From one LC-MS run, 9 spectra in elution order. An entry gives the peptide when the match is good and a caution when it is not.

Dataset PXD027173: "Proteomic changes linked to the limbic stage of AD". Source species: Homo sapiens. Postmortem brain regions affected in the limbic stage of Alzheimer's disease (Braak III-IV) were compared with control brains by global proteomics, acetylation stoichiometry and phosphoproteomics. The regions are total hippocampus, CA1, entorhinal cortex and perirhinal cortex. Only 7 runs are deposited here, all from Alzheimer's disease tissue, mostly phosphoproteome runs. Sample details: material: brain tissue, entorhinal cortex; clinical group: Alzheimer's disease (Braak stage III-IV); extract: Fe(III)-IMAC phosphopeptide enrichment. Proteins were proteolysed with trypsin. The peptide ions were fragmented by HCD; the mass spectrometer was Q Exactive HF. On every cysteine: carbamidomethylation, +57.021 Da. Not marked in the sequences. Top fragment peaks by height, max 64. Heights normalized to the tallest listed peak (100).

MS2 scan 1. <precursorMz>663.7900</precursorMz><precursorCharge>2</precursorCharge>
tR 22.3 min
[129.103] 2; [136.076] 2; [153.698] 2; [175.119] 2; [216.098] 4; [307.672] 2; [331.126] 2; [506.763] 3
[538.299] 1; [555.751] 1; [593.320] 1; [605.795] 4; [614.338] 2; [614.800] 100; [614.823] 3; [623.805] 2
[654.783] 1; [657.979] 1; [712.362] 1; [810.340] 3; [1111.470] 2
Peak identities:
| m/z | ion |
|---|---|
| 129.103 | y1-H2O |
| 216.098 | b2 |
| 331.126 | b3 |
| 538.299 | y5-H3PO4 |
| 614.800 | parent-H3PO4++ |
| 654.783 | parent-H2O++ |
| 712.362 | y7-H3PO4 |
| 810.340 | y7 |
| 1111.470 | y10 |
Best hit: SQDSVSSPS(+79.97)PQK (long shot, 35%); or SQDSVSS(+79.97)PSPQK (long shot, 10%)
Positional isomers that this scan does not fully resolve.

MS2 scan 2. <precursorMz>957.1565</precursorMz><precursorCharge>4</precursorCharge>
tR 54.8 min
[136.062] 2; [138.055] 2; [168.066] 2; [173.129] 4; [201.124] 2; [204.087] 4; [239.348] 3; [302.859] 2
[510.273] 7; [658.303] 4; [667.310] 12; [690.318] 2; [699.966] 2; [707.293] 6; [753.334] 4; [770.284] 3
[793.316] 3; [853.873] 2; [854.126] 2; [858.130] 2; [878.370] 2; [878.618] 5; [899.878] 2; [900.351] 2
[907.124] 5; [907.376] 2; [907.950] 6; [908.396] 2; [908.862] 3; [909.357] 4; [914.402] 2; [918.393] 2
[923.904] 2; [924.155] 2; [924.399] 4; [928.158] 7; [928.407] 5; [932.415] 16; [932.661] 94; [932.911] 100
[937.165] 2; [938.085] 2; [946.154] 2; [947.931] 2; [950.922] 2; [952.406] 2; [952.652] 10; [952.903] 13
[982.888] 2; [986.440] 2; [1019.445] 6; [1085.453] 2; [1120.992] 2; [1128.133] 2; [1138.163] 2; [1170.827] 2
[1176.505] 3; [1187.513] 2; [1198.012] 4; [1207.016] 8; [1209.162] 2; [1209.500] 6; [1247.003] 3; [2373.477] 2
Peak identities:
| m/z | ion |
|---|---|
| 173.129 | a2 |
| 201.124 | b2 |
| 658.303 | y12-H3PO4++ |
| 707.293 | y12++ |
| 770.284 | y7 |
| 793.316 | y14++ |
| 914.402 | y18-H3PO4++ |
| 932.415 | parent-H3PO4++++ |
| 932.661 | parent-H3PO4++++ M+1 |
| 932.911 | parent-H3PO4++++ M+2 |
| 952.406 | parent-H2O++++ |
| 952.652 | parent-NH3++++ |
| 952.903 | parent-NH3++++ M+1 |
| 1187.513 | y11-H3PO4 |
| 1198.012 | b24-NH3++ |
Best hit: SLDGAEFSRPASVSENHDAGPDGDKRDEDGES(+79.97)GGQR via the M+1 peak (toss-up, 55%)

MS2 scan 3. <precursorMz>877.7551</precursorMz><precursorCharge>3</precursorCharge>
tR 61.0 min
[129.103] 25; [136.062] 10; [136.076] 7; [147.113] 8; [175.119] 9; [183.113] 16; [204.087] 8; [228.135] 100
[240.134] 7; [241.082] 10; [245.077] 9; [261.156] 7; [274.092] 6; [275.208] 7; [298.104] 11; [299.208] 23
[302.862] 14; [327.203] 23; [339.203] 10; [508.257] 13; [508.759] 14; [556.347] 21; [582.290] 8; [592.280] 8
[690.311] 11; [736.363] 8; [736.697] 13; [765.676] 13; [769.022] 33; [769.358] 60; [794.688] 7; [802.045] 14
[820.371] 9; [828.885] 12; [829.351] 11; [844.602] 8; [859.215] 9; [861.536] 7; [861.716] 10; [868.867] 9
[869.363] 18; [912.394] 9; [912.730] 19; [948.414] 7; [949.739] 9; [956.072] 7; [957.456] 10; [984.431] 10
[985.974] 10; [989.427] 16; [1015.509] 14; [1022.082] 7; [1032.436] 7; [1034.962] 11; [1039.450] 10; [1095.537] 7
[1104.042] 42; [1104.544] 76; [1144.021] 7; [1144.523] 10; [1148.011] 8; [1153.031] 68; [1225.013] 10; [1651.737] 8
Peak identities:
| m/z | ion |
|---|---|
| 129.103 | y1-H2O |
| 147.113 | y1 |
| 228.135 | b3 |
| 275.208 | y2 |
| 299.208 | a4 |
| 327.203 | b4 |
| 339.203 | int(PLQ) |
| 556.347 | y5 |
| 582.290 | int(PLQAGD) |
| 592.280 | y10++ |
| 769.358 | y14++ |
| 802.045 | y23+++ |
| 948.414 | y18++ |
| 957.456 | y8 |
| 1039.450 | y20-NH3++ |
| 1104.042 | y22-H3PO4++ |
| 1104.544 | y22-H3PO4++ M+1 |
| 1144.021 | y22-H2O++ |
| 1144.523 | y22-NH3++ |
| 1153.031 | y22++ |
Best hit: GAVVPLQAGDGEEGPAPEPHS(+79.97)PPSKK (very likely, 90%)
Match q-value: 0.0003
Protein's organism: Homo sapiens
Peptide ends: one end was not made by the enzyme

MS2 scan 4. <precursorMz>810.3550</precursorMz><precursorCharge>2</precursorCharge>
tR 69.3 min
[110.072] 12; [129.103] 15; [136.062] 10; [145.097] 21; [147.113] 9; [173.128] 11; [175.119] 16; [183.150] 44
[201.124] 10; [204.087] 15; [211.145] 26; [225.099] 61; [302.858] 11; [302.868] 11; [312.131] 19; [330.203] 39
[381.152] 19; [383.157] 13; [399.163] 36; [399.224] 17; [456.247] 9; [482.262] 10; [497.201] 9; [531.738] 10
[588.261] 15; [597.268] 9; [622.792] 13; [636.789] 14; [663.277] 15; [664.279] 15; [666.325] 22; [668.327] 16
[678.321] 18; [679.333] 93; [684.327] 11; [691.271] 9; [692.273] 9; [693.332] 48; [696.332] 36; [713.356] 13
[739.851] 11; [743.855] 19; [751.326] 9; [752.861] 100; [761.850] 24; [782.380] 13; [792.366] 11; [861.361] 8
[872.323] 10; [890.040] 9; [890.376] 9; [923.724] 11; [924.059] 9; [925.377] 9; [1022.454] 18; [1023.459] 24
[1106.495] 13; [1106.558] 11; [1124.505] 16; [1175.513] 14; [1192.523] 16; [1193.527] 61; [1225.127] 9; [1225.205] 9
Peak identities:
| m/z | ion |
|---|---|
| 110.072 | immonium H |
| 225.099 | b2 |
| 312.131 | b3 |
| 330.203 | y3 |
| 381.152 | b4-H2O |
| 399.163 | b4 |
| 399.224 | y4-H3PO4 |
| 497.201 | y4 |
| 678.321 | b7-H2O |
| 691.271 | int(PDTS(+79.97)PI) |
| 696.332 | b7 |
| 792.366 | b8-H2O |
| 1022.454 | b10 |
| 1192.523 | b12-H3PO4 |
Best hit: SHSSPSLNPDTS(+79.97)PIT (very likely, 95%)
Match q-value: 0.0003
Protein's organism: Homo sapiens
Peptide ends: one end was not made by the enzyme

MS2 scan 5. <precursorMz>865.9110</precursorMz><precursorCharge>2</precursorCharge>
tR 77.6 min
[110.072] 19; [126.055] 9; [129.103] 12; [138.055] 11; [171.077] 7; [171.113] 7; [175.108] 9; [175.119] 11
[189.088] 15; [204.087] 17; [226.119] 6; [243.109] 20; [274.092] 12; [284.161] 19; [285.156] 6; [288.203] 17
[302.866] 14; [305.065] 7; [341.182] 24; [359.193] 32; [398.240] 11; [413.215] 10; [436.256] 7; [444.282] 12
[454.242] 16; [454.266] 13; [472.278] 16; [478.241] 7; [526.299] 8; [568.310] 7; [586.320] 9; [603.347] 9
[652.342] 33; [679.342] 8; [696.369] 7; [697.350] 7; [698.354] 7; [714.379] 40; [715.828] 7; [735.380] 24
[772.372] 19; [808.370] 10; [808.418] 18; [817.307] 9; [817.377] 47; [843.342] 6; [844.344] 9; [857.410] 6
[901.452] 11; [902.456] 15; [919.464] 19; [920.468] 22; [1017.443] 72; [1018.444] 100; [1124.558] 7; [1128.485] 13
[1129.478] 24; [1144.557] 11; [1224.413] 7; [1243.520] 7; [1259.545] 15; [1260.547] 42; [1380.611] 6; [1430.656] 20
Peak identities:
| m/z | ion |
|---|---|
| 110.072 | immonium H |
| 171.077 | b2-H2O |
| 171.113 | int(IG) |
| 175.108 | y2 |
| 189.088 | b2 |
| 226.119 | int(QP) |
| 243.109 | int(NQ) |
| 284.161 | b3-H2O |
| 285.156 | int(GLN) |
| 341.182 | b4-H2O |
| 359.193 | b4 |
| 398.240 | int(IGLN) |
| 413.215 | int(GLNQ) |
| 444.282 | a5 |
| 454.242 | y5 |
| 454.266 | b5-H2O |
| 472.278 | b5 |
| 478.241 | int(PTHAA) |
| 568.310 | b6-H2O |
| 586.320 | b6 |
| 652.342 | y7 |
| 696.369 | b7-H2O |
| 697.350 | b7-NH3 |
| 714.379 | b7 |
| 735.380 | y8-H3PO4 |
| 919.464 | y10-H3PO4 |
| 920.468 | y10-H3PO4 M+1 |
| 1017.443 | y10 |
| 1128.485 | y11-NH3 |
| 1259.545 | y12 |
| 1260.547 | b12-NH3 |
Best hit: STIGLNQPST(+79.97)PTHAAGV (very likely, 95%)
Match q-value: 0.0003
Protein's organism: Homo sapiens
Peptide ends: one end was not made by the enzyme

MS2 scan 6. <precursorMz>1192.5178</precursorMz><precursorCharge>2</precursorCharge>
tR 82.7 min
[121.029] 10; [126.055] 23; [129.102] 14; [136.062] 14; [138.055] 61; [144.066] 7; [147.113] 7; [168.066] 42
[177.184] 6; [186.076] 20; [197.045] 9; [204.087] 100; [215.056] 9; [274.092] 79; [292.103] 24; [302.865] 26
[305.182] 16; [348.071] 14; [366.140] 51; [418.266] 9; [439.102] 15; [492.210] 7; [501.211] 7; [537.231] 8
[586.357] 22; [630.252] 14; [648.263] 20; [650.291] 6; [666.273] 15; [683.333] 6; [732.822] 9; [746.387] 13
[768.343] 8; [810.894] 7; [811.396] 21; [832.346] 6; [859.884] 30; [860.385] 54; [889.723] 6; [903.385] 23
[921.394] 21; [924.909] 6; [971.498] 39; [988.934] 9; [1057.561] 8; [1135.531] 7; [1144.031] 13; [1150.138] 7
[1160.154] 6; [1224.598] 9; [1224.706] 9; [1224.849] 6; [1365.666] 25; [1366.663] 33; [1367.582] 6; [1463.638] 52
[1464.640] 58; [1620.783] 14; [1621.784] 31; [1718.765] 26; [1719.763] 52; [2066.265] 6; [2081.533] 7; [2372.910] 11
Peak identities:
| m/z | ion |
|---|---|
| 129.102 | y1-H2O |
| 147.113 | y1 |
| 305.182 | y3 |
| 418.266 | y4 |
| 537.231 | b6 |
| 586.357 | y6 |
| 648.263 | b7-H2O |
| 666.273 | b7 |
| 683.333 | y16-H3PO4++ |
| 746.387 | y7 |
| 810.894 | y19-H3PO4++ |
| 832.346 | b9-H2O |
| 859.884 | y19++ |
| 860.385 | y19++ M+1 |
| 903.385 | b10-H2O |
| 921.394 | b10 |
| 971.498 | y10 |
| 1365.666 | y16-H3PO4 |
| 1366.663 | y16-H3PO4 M+1 |
| 1463.638 | y16 |
| 1464.640 | y16 M+1 |
| 1620.783 | y19-H3PO4 |
| 1718.765 | y19 |
| 1719.763 | y19 M+1 |
Best hit: SSSFGAEPSAPGGGGS(+79.97)PGACPALGTK (very likely, 90%)
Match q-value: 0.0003
Protein's organism: Homo sapiens
Peptide ends: one end was not made by the enzyme

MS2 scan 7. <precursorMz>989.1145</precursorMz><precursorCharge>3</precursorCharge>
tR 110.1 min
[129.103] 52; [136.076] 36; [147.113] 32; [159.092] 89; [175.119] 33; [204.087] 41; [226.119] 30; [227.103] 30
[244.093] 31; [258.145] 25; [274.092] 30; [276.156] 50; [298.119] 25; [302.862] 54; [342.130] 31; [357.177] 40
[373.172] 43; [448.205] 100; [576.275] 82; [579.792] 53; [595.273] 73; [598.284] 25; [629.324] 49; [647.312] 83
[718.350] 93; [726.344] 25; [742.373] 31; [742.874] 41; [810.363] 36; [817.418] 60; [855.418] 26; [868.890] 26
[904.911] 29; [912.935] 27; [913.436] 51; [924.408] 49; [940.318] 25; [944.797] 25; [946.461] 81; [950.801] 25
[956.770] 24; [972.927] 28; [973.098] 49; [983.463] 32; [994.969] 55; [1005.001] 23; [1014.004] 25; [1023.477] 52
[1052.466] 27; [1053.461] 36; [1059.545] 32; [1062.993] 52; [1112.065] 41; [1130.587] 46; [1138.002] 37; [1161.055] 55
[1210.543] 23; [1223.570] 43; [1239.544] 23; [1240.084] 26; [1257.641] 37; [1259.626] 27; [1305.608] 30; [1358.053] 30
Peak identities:
| m/z | ion |
|---|---|
| 175.119 | y1 |
| 226.119 | b3-H2O |
| 258.145 | int(GSL) |
| 373.172 | b4 |
| 576.275 | y6 |
| 598.284 | b6 |
| 647.312 | y7 |
| 718.350 | y8 |
| 726.344 | b7 |
| 817.418 | y9 |
| 946.461 | y10 |
| 1059.545 | y11 |
| 1130.587 | y12 |
| 1239.544 | y25-NH3++ |
| 1259.626 | y13 |
Best hit: VSGEPQQSGDGSLS(+79.97)PQAEAIEVAAGESAGR via the M+1 peak (likely, 70%); or VSGEPQQSGDGS(+79.97)LSPQAEAIEVAAGESAGR via the M+1 peak (long shot, 15%); or VSGEPQQS(+79.97)GDGSLSPQAEAIEVAAGESAGR via the M+1 peak (long shot, 10%)
Positional isomers that this scan does not fully resolve.
Protein's organism: Homo sapiens

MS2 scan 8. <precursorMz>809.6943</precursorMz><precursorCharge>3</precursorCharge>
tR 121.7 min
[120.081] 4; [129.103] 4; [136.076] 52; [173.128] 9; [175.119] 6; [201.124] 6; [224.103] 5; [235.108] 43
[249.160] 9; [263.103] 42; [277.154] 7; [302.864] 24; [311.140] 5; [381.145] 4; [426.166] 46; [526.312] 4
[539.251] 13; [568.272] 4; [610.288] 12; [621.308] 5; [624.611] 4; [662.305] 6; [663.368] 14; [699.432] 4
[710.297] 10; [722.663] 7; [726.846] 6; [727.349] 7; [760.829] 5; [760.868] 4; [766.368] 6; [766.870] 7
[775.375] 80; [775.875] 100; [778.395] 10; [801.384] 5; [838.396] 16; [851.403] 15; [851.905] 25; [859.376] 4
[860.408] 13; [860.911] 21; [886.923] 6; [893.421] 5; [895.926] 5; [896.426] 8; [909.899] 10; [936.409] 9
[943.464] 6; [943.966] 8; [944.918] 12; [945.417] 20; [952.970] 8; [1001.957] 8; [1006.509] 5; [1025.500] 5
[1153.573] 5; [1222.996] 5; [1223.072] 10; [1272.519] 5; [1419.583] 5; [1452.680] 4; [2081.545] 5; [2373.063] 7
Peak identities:
| m/z | ion |
|---|---|
| 120.081 | immonium F |
| 136.076 | immonium Y |
| 175.119 | y1 |
| 235.108 | a2 |
| 249.160 | int(YL-CO) |
| 263.103 | b2 |
| 277.154 | int(YL) |
| 311.140 | int(FY) |
| 426.166 | b3 |
| 526.312 | y4 |
| 539.251 | b4 |
| 610.288 | b5 |
| 663.368 | y5 |
| 726.846 | y12++ |
| 727.349 | y12++ M+1 |
| 766.368 | y13-H2O++ |
| 766.870 | y13-H2O++ M+1 |
| 775.375 | y13++ |
| 775.875 | y13++ M+1 |
| 778.395 | y6 |
| 860.408 | y15-H3PO4++ |
| 860.911 | y15-H3PO4++ M+1 |
| 893.421 | y7 |
| 895.926 | y16-H3PO4++ |
| 896.426 | y16-H3PO4++ M+1 |
| 936.409 | y16-NH3++ |
| 944.918 | y16++ |
| 945.417 | y16++ M+1 |
| 1006.509 | y8 |
| 1153.573 | y9 |
| 1452.680 | y12 |
Best hit: DFYLATS(+79.97)PPDSFLDDHHLTR (very likely, 90%); or DFYLAT(+79.97)SPPDSFLDDHHLTR (long shot, 5%)
Positional isomers that this scan does not fully resolve.
Protein's organism: Homo sapiens

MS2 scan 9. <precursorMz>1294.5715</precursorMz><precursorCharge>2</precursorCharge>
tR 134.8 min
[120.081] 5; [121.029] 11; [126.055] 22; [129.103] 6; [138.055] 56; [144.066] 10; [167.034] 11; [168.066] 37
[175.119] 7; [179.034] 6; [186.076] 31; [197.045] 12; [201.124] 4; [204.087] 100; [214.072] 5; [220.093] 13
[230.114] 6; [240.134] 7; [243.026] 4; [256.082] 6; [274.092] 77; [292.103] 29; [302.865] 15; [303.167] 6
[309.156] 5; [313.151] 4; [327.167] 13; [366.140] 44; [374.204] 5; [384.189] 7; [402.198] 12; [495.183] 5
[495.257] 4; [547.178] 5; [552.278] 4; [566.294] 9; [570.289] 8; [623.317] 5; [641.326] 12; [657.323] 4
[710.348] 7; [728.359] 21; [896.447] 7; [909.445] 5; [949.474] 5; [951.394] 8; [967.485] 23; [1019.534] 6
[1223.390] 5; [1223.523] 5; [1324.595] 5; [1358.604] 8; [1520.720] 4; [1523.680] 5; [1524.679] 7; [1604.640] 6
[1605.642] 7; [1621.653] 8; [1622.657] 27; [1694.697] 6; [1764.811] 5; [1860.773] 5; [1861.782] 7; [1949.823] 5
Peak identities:
| m/z | ion |
|---|---|
| 120.081 | immonium F |
| 220.093 | y2 |
| 313.151 | b4-H2O |
| 374.204 | a5 |
| 384.189 | b5-H2O |
| 402.198 | b5 |
| 552.278 | b7-H2O |
| 570.289 | b7 |
| 623.317 | b8-H2O |
| 641.326 | b8 |
| 710.348 | b9-H2O |
| 728.359 | b9 |
| 896.447 | b11 |
| 949.474 | b12-H2O |
| 967.485 | b12 |
| 1523.680 | y17-H3PO4 |
| 1524.679 | y17-H3PO4 M+1 |
| 1604.640 | y17-NH3 |
| 1605.642 | y17-NH3 M+1 |
| 1621.653 | y17 |
| 1860.773 | y20 |
| 1861.782 | y20 M+1 |
Best hit: SSGVAPAASPAAPSPGSSGGGGFFSS(+79.97)LSN (long shot, 30%); or SSGVAPAASPAAPSPGSSGGGGFFS(+79.97)SLSN (long shot, 20%); or SSGVAPAASPAAPS(+79.97)PGSSGGGGFFSSLSN (long shot, 20%); or SSGVAPAASPAAPSPGSS(+79.97)GGGGFFSSLSN (long shot, 10%)
Positional isomers that this scan does not fully resolve.